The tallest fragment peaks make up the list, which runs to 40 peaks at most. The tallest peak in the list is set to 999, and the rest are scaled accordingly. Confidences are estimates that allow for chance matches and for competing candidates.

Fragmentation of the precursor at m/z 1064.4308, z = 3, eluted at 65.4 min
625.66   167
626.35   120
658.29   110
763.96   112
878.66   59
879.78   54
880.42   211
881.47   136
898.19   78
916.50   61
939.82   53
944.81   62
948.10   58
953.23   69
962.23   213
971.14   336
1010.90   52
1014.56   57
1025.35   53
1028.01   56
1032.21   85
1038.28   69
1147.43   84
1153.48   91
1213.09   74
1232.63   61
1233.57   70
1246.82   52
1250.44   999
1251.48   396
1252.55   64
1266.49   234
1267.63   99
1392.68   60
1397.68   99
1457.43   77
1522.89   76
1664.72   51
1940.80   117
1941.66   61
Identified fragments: 880.42 is y7 | 1250.44 is y10 +PC[+57.0215]I | 625.66 is y10^2 | 1664.72 is y14 | 658.29 is b5 | 1266.49 is b10 | 1397.68 is b11 +M | 763.96 is b12^2 +E | 878.66 is b14^2 +NN[+0.9840] | 1940.80 is b16 +GQ | 971.14 is b16^2 | 1213.09 is b20^2 | 1392.68 is b23^2 +DDE | 1457.43 is b24^2 +E | 1522.89 is b25^2 +M | 1232.63 is y10-H2O | 1233.57 is y10-NH3 | 1147.43 is b19-H2O^2 or b19-NH3^2 | 1153.48 is y9 or b9 | 881.47 is y7 isotope | 1251.48 is y10 isotope | 1267.63 is b10 isotope | 1941.66 is b16 isotope
First choice: RQEEDC[+57.0215]TFSIMENN[+0.9840]GQPC[+57.0215]INDDEEMK isolated at M+1 - 0.85
PTMs: carbamidomethylation on C6, deamidation on N14 and carbamidomethylation on C18
Elemental formula: C126H196N36O53S4
Share of listed intensity explained: 75%
Residues the ladder does not order: R1-D5, C6-I10, N13-N14, G15-Q16, P17-I19, D21-E23

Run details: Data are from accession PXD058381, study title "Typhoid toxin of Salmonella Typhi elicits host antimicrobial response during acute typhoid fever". Organism: Homo sapiens. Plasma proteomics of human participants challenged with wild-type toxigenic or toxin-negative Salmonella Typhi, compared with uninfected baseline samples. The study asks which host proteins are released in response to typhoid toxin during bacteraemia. Sample conditions: material: blood plasma, immunodepleted of 14 abundant proteins. For digestion, trypsin was used. MS/MS on LTQ Orbitrap Elite, fragmentation by CID. Fragment tolerance: 0.5 m/z.